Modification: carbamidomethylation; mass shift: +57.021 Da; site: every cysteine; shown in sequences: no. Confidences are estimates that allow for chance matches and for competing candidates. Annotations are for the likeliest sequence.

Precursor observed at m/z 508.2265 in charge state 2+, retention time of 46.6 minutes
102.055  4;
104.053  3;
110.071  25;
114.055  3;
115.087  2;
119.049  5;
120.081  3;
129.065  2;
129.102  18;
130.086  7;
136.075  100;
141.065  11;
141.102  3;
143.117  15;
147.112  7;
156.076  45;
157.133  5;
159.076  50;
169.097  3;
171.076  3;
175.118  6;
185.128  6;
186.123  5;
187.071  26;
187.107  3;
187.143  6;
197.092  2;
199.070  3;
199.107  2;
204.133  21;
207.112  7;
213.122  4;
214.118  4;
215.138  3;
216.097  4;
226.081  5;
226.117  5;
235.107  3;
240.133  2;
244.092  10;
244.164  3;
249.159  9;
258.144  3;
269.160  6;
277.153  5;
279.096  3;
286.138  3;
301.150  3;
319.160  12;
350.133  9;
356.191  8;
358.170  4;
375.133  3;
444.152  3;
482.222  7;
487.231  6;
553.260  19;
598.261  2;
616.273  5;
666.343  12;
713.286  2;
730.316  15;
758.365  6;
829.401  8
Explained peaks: y1 = 156.076, y2 = 269.160, y3 = 356.191, y4 = 487.231, y5 = 616.273, y6 = 730.316, b2 = 187.071, b3 = 286.138, y5-H2O = 598.261, y6-NH3 = 713.286, a2 = 159.076, a3 = 258.144, int NEM = 375.133, imm E = 102.055, imm M = 104.053, imm H = 110.071
Assignment: DAVNEMSLH (90%)
Monoisotopic mass: 1014.4440 Da
Error: -5.5 ppm
Matched intensity: 35%
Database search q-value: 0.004
Protein match: T-complex protein 1 subunit delta (Bma-cct-4, A0A1I9G4C8)
Organism: Brugia malayi
Precursor neutral mass: 1014.438 Da

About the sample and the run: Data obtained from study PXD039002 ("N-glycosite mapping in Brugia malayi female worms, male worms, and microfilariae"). The sample is from Brugia malayi. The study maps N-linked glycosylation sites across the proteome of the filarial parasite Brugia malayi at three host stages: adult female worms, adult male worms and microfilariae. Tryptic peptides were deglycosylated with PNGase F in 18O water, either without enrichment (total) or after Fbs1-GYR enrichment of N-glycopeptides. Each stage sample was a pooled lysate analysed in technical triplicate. Experimental condition: material: microfilariae; time: microfilariae; treatment: PNGase F deglycosylation in 18O water; extract: total tryptic peptides (no enrichment). Proteolytic enzyme: trypsin. The instrument was Q Exactive, and the fragmentation method was HCD.